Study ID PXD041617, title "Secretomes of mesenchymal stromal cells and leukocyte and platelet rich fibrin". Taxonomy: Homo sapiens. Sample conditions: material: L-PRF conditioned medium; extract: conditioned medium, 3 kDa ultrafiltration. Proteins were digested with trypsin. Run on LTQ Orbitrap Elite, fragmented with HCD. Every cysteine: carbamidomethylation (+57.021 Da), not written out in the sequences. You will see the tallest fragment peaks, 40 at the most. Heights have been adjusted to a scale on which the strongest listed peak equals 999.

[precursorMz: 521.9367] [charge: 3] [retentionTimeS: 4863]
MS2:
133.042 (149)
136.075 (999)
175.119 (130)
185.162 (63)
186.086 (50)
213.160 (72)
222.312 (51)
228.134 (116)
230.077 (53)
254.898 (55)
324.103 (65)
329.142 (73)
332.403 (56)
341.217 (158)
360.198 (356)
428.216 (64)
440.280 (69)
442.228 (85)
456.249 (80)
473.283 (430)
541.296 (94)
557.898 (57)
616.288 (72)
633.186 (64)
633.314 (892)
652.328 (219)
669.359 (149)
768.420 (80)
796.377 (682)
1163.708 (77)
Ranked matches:
1) VQLVDNVYCIGQR, high
Molecular formula: C67H110N20O21S | Calculated mass: 1562.7875 Da | Intensity explained: 91% | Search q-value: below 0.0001 | Source protein: Cytoplasmic protein NCK2 (NCK2, O43639) | Residues: 335-347 | Organism: Homo sapiens | Measured neutral mass: 1562.788 Da
Marked peaks: y1 = 175.119; y3 = 360.198; y4 = 473.283; y5 = 633.314; y6 = 796.377; b2 = 228.134; b3 = 341.217; b4 = 440.280; b6 = 669.359; b7 = 768.420; y4-NH3 = 456.249; y5-NH3 = 616.288; b6-NH3 = 652.328; int(GQ) = 186.086; int(LV) = 213.160; int(DN) = 230.077; int(YC) = 324.103; int(VDN) = 329.142; int(VDNV) = 428.216; int(LVDN) = 442.228; immonium C(cam) = 133.042; immonium Y = 136.075